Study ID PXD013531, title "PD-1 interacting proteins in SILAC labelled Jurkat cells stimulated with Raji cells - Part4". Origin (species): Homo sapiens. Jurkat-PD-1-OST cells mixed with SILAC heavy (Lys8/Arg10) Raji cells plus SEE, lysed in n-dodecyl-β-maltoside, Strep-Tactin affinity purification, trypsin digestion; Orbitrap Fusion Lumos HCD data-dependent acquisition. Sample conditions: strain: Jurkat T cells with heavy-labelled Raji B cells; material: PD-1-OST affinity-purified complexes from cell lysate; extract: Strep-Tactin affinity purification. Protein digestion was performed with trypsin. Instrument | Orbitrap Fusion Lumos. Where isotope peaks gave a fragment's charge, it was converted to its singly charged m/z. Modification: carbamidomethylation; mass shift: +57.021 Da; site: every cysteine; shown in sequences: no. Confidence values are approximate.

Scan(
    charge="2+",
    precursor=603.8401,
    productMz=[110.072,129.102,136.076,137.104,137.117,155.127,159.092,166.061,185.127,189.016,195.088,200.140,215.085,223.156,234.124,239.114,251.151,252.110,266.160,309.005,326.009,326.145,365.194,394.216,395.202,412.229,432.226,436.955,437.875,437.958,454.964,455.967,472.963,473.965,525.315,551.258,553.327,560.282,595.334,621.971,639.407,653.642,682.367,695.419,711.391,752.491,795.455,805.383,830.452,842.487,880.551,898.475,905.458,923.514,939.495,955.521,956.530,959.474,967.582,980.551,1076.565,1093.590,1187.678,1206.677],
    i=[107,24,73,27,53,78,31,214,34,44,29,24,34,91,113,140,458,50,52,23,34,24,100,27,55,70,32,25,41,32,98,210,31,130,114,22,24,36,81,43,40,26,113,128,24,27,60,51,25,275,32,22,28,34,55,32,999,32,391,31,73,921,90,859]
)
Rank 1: IHNFGLIQEK(+8.01) (very high)
PTMs: a heavy SILAC label on K10; Formula: C49[13C]6H87N13[15N]2O15; Precursor error: +0.7 ppm; Bond coverage: 8 of 9; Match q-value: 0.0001; Organism: Homo sapiens; Order not shown by the fragments: G5-L6
Fragment ions: {"y8": 956.530, "y9": 1093.590, "precursor": 1206.677, "b2": 251.151, "y7": 842.487, "y6": 695.419, "y4": 525.315, "b6": 682.367, "imm(H)": 110.072, "b3": 365.194, "a2": 223.156, "precursor-NH3++": 595.334, "y1": 155.127, "y9-NH3": 1076.565, "y3": 412.229, "b7": 795.455, "y3-NH3": 395.202, "y1-H2O": 137.117, "y2-H2O": 266.160, "HN internal": 252.110, "b8": 923.514, "NFGL internal": 432.226, "y3-H2O": 394.216}